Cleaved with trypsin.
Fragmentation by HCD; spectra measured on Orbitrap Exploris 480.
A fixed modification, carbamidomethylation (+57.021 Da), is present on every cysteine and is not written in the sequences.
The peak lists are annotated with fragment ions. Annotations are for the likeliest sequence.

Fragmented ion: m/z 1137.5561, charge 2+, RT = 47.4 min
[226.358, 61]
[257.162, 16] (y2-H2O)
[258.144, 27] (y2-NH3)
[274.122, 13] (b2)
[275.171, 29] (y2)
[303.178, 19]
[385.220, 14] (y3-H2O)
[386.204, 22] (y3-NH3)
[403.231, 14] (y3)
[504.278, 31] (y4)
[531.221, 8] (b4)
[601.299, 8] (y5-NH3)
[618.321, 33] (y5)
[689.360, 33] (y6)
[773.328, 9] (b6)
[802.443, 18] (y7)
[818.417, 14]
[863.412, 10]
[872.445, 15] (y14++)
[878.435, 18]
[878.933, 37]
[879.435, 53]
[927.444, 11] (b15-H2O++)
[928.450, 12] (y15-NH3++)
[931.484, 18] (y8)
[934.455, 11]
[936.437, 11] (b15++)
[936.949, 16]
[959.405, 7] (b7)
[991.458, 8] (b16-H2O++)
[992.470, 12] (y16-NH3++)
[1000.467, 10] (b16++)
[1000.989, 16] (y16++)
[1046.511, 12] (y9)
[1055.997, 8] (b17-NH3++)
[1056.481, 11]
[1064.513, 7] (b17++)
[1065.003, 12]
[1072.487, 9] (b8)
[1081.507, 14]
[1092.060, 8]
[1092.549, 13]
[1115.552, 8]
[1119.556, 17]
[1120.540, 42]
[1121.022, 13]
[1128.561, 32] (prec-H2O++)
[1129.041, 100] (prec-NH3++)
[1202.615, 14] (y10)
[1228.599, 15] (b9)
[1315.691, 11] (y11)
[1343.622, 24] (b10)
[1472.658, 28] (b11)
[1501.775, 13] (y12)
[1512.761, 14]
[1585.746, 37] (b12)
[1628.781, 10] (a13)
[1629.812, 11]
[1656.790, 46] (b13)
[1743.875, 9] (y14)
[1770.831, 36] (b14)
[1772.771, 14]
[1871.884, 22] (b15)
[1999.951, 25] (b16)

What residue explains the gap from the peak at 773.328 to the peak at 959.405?
Delta = 186.077; match: tryptophan (W) (residue mass 186.079).

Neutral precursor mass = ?
Applying (m/z − 1.00728) × 2 yields 2273.098 Da.

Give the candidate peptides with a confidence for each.
- LCQENQWLRDELANTQQK 99%

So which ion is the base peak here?
That peak, m/z 1129.041, is prec-NH3++: the whole peptide after loss of ammonia.

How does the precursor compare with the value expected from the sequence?
Calculated m/z 1137.5502 implies an error of +5.2 ppm.